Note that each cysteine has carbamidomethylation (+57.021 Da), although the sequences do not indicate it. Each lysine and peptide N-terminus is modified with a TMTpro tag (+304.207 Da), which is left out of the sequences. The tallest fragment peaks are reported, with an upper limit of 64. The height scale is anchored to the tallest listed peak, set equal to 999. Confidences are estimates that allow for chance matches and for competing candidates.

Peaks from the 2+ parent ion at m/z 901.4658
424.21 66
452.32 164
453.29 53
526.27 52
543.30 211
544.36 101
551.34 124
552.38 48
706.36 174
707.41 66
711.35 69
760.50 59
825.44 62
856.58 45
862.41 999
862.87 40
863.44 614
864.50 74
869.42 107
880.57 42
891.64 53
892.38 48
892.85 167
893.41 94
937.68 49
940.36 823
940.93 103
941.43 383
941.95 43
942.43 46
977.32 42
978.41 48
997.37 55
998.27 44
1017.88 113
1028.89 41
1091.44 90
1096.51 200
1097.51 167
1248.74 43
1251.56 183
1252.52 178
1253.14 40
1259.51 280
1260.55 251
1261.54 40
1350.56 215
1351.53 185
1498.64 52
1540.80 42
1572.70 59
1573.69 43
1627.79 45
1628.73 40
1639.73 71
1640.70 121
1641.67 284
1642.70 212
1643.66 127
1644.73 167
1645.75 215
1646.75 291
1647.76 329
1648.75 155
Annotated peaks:
y(5)	543.30
y(6)	706.36
y(8)	862.41
y(10)	1091.44
y(11)	1251.56
y(12)	1350.56
b(1)	452.32
b(2)	551.34
b(3)	711.35
b(4)	825.44
b(5)	940.36
b(6)	997.37
b(7)	1096.51
b(8)	1259.51
b(11)	1540.80
b(12)	1627.79
y(5)-NH3	526.27
a(1)	424.21
precursor-H2O²⁺	892.38
precursor-NH3²⁺	893.41
b(1) iso1	453.29
y(5) iso1	544.36
b(2) iso1	552.38
y(6) iso1	707.41
b(6) iso1	998.27
b(7) iso1	1097.51
y(11) iso1	1252.52
b(8) iso1	1260.55
y(12) iso1	1351.53
b(12) iso1	1628.73
Likeliest peptide: FVCNDGVYPAISR (high, 99%)
PTMs: only the fixed ones
Error: +0.9 ppm
Intensity explained: 54%
Bonds covered: 10 of 12
Stretches of unproven order: P9-I11

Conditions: The sample is from Macaca mulatta. Sample details: run type: fraction series; material: seminal fluid; mixed conditions: pre-THC, moderate THC, heavy THC and post-discontinuation samples plus pooled reference. Protease for the digest: trypsin. Acquisition instrument: Orbitrap Fusion. Fragment m/z values are accurate only to about 0.5.